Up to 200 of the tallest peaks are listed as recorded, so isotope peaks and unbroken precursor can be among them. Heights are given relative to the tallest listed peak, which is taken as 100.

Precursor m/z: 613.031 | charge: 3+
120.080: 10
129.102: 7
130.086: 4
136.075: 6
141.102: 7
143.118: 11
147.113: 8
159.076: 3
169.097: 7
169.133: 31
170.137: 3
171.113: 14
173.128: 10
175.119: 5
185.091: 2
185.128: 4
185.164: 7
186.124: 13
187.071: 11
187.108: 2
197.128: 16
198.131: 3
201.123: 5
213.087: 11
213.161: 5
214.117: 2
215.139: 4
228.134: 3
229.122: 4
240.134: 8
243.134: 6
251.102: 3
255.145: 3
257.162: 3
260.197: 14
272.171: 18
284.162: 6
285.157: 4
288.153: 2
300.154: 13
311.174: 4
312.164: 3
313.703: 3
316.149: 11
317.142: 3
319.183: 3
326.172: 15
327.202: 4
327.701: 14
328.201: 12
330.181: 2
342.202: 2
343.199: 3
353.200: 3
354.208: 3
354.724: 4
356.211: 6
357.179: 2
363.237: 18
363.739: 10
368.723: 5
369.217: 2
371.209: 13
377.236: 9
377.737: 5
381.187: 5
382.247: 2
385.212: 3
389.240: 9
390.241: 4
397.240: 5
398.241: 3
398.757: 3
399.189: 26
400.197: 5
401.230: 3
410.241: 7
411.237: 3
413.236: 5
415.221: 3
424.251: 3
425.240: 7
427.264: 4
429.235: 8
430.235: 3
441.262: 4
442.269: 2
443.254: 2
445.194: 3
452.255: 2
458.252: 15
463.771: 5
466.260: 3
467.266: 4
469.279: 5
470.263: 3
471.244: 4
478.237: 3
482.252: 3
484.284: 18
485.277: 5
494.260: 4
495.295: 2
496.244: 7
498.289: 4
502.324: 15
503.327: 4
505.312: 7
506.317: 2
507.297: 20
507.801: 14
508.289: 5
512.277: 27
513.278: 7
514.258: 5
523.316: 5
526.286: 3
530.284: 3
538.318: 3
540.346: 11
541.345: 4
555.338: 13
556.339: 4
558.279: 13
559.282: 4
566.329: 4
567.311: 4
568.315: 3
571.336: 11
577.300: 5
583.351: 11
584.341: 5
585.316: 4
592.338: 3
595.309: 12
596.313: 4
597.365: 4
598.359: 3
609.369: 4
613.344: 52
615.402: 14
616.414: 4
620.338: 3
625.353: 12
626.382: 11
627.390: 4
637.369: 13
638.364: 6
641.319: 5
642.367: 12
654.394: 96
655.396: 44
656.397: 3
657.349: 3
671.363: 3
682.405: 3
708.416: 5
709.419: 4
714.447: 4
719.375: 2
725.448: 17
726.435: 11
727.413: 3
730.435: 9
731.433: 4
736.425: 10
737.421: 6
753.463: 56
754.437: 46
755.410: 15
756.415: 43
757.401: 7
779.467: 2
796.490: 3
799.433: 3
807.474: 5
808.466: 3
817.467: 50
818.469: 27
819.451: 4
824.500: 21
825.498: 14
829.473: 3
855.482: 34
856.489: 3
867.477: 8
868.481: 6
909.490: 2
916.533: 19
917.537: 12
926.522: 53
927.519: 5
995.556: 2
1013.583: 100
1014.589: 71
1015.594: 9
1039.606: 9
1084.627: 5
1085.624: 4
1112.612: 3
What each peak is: 147.113 (y1+ +K); 260.197 (y2+ +I); 389.240 (y3+ +E); 502.324 (y4+ +I); 615.402 (y5+ +I); 730.435 (y6+ +D); 817.467 (y7+ +S); 916.533 (y8+ +V); 1013.583 (y9+ +P); 507.297 (y9++); 1084.627 (y10+ +A); 171.113 (b2+ +VA); 427.264 (b4+ +AK(cam)); 540.346 (b5+ +L); 654.394 (b6+ +N); 327.701 (b6++); 753.463 (b7+ +V); 377.236 (b7++); 824.500 (b8+ +A); 129.102 (y1-H2O+); 130.086 (y1-NH3+); 498.289 (y9-H2O++); 583.351 (y11-H2O++); 410.241 (b4-NH3+); 637.369 (b6-NH3+); 319.183 (b6-NH3++); 368.723 (b7-NH3++); 807.474 (b8-NH3+); 143.118 (a2+); 141.102 (int. AP-CO); 169.097 (int. AP); 169.133 (int. PV-CO); 186.124 (int. NV-CO); 187.108 (int. VS); 197.128 (int. PV); 214.117 (int. NV); 215.139 (int. IE-CO); 228.134 (int. LN); 243.134 (int. IE); 257.162 (int. AK(cam)); 284.162 (int. PVS); 285.157 (int. NVA); 316.149 (int. SDI); 327.202 (int. LNV); 328.201 (int. AAK(cam)); 342.202 (int. DII); 398.241 (int. LNVA); 399.189 (int. PVSD); 415.221 (int. VSDI); 429.235 (int. SDII); 471.244 (int. DIIE); 625.353 (int. PVSDII); 170.137 (int. PV-CO M+1); 198.131 (int. PV M+1); 377.737 (b7++ M+1); 390.241 (y3+ M+1); 430.235 (int. SDII M+1); 503.327 (y4+ M+1); 507.801 (y9++ M+1); 541.345 (b5+ M+1); 655.396 (b6+ M+1); 656.397 (b6+ M+2); 731.433 (y6+ M+1); 818.469 (y7+ M+1); 825.498 (b8+ M+1); 917.537 (y8+ M+1); 1014.589 (y9+ M+1); 1015.594 (y9+ M+2); 1085.624 (y10+ M+1)
Candidate: VAAK(cam)LNVAPVSDIIEIK (75%); or anything else (25%)

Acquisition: Organism of origin: Mus musculus. Experimental condition: material: liver; extract: carbamyl-lysine peptide immunoenrichment. Protein digestion was performed with trypsin. Precursors were fragmented using HCD; instrument: Orbitrap Fusion Lumos.